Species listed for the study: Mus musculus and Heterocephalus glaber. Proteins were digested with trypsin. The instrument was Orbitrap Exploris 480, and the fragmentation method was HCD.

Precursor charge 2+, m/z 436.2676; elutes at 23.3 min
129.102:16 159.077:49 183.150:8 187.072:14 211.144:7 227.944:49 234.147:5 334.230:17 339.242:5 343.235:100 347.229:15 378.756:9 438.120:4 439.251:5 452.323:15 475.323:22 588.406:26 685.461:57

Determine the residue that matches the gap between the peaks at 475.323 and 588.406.
gap=113.083; residue=leucine or isoleucine (L/I); residue mass=113.084

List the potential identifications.
DAPLKLSK
Posterior probability: 99%

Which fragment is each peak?
129.10 [y1-H2O]; 159.08 [a2]; 183.15 [PL-CO internal]; 187.07 [b2]; 211.14 [PL internal]; 234.15 [y2]; 334.23 [y6-H2O(2+)]; 339.24 [PLK internal]; 343.24 [y6(2+)]; 347.23 [y3]; 378.76 [y7(2+)]; 452.32 [PLKL internal]; 475.32 [y4]; 588.41 [y5]; 685.46 [y6]

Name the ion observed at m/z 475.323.
Assignment for m/z 475.323: y4, i.e. the last 4 residues (KLSK), charge 1+.

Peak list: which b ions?
b2.